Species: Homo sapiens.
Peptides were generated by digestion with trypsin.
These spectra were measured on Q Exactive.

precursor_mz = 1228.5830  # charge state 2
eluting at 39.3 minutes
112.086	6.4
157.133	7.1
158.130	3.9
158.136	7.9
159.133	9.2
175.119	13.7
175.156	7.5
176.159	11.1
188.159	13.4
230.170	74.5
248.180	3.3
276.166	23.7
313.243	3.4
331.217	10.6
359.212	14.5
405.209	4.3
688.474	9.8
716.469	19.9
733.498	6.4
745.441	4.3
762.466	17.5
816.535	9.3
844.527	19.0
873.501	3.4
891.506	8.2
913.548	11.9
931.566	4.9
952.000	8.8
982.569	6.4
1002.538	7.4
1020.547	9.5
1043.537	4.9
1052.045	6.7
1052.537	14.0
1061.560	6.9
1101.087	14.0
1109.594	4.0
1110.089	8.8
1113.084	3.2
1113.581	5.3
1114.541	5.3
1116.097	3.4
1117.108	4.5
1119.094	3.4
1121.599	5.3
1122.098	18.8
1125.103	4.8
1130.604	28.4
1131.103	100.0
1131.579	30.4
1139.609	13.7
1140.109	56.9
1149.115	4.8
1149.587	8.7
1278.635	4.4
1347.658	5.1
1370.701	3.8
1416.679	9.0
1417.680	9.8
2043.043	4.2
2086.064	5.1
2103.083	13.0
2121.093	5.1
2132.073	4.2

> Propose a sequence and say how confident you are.
[+229.1629]-EK[+229.1629]QS[+79.9663]S[+79.9663]EEEEK[+229.1629]ETR
Reliability: very high
Alternative assignments: n/a

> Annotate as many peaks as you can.
112.09  imm R-NH3
175.12  y1
230.17  tag ion
276.17  y2
331.22  a1
359.21  b1
405.21  y3
688.47  a2
716.47  b2
745.44  y4-NH3
762.47  y4
816.54  a3
844.53  b3
873.50  y5-H2O
891.51  y5
913.55  b4-H3PO4
1002.54  y6-H2O
1020.55  y6
1131.58  y7-H2O
1149.59  y7
1278.64  y8
1347.66  y9-H3PO4

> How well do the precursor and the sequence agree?
The m/z calculates to 1228.5817, so the error is +1.0 ppm.

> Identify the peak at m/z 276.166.
Peak at m/z 276.166, assigned y2: the last 2 residues (TR), charge 1+.